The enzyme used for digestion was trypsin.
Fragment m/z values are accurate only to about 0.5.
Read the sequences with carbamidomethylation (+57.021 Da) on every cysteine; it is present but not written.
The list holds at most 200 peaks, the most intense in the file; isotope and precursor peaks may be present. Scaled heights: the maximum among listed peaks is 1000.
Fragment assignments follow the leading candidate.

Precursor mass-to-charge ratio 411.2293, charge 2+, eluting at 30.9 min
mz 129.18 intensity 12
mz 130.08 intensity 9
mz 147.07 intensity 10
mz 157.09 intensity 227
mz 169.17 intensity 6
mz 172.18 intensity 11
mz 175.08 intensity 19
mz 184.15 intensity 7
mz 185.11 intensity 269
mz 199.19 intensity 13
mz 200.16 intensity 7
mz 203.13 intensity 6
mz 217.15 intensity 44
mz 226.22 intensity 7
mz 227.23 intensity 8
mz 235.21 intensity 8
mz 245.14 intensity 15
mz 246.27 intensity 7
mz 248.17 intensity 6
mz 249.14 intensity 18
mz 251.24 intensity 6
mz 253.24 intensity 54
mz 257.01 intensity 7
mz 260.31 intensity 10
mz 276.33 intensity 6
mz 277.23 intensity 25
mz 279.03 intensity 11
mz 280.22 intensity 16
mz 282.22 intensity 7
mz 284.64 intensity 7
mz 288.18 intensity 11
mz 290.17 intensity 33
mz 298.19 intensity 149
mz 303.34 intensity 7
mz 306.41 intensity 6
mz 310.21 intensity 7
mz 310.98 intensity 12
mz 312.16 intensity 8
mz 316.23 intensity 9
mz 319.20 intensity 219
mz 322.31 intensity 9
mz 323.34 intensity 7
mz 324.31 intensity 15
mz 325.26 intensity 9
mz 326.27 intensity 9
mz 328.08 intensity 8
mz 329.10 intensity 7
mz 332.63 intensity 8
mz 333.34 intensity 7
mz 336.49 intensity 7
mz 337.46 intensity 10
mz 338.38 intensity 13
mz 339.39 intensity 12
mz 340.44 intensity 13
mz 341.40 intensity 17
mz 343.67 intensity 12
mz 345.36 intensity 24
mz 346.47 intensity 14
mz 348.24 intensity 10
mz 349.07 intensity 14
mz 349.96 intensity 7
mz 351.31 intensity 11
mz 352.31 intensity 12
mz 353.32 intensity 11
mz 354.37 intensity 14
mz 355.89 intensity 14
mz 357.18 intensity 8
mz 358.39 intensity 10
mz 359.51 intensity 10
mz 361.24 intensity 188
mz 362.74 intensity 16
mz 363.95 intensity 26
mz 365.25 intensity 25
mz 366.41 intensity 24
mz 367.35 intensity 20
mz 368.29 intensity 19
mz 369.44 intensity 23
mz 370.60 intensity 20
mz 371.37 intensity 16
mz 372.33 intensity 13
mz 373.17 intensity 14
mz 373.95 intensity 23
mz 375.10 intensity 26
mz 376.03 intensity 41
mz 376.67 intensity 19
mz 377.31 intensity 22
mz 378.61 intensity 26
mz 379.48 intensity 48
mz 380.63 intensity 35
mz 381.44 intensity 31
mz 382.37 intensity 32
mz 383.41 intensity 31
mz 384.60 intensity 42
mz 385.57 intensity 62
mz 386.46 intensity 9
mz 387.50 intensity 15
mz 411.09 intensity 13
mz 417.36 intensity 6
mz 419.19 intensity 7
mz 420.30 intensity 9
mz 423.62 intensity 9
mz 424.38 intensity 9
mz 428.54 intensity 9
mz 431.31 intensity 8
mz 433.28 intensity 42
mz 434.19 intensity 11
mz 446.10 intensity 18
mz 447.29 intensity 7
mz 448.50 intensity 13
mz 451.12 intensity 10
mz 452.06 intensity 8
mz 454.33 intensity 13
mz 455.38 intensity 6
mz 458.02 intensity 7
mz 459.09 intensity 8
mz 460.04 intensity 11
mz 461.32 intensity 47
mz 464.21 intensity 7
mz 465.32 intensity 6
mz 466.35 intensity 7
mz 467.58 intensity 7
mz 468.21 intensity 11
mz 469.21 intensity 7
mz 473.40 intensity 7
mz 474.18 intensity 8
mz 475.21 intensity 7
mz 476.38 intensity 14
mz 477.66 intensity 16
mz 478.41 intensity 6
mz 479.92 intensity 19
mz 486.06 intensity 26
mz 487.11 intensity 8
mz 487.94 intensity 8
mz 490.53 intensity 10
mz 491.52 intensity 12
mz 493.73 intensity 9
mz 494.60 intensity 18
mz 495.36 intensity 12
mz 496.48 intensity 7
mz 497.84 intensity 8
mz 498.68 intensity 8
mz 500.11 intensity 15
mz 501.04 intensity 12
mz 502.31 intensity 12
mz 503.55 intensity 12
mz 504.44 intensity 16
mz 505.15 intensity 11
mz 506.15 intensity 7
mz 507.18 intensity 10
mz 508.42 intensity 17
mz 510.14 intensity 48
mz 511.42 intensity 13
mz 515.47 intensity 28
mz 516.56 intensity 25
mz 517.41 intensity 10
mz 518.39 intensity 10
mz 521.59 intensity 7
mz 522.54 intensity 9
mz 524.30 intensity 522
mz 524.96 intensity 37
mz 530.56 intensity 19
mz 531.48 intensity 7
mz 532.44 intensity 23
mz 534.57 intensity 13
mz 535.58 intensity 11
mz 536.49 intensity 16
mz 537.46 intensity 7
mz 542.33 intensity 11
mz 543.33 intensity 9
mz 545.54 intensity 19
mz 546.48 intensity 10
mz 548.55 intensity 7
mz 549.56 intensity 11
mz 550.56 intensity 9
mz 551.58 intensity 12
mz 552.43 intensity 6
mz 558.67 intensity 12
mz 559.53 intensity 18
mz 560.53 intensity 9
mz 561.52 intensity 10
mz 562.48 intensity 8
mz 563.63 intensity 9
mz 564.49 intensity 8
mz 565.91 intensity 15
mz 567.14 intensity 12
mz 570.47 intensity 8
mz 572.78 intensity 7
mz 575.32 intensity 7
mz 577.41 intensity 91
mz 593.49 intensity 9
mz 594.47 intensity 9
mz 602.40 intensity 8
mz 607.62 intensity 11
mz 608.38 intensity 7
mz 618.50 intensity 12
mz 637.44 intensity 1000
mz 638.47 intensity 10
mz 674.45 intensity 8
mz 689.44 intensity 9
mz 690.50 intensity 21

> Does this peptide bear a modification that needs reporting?
No, none to report.

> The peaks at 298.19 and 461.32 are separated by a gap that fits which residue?
Here the gap is 163.13, a match for tyrosine (Y) with its residue mass of 163.06.

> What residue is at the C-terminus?
It is arginine (R).

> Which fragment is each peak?
y2 at 290.17, y3 at 361.24, y4 at 524.30, y5 at 637.44, y5++ at 319.20, b2 at 185.11, b3 at 298.19, b4 at 461.32, b5 at 532.44, a4 at 433.28, a2 or y1-H2O at 157.09, y5 isotope at 638.47

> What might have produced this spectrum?
AILYADR, probability 99%